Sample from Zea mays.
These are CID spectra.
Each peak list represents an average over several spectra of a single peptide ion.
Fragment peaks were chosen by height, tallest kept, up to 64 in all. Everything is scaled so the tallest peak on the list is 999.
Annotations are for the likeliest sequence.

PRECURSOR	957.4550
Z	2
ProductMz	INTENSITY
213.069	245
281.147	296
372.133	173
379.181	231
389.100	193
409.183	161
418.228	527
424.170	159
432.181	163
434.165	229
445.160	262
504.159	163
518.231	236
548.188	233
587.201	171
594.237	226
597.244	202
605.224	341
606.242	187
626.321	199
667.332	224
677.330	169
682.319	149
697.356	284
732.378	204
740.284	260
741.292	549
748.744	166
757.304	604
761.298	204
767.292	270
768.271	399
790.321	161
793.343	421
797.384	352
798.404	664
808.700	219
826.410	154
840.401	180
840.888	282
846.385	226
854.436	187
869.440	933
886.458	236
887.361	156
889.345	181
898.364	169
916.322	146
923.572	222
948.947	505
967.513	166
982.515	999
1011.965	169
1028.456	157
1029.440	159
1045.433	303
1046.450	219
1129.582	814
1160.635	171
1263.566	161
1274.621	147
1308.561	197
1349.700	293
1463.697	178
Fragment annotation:
- 418.228: y4
- 626.321: y6 +AH
- 697.356: y7 +A
- 798.404: y8 +T
- 869.440: y9 +A
- 982.515: y10 +L
- 1129.582: y11 +F
- 1349.700: y13 +GY
- 1463.697: y14 +N
- 732.378: y14(2+)
- 840.401: y16(2+) +SE
- 1045.433: b9
- 1274.621: y12-H2O
- 548.188: b5-NH3
- 605.224: b6-NH3
- 767.292: b7-H2O
- 768.271: b7-NH3
- 1028.456: b9-NH3
- 948.947: p-NH3(2+)
- 409.183: int(HDGV)
- 1046.450: b9 M+1
ID: SFSENGYFLATAAHDGVK
ID confidence: 99%
Lower-ranked matches: none close
Modified residues: none
Formula: C86H124N22O28
Residues whose order the peaks leave open: S1-F2, S3-E4, G6-Y7, A13-H14, D15-K18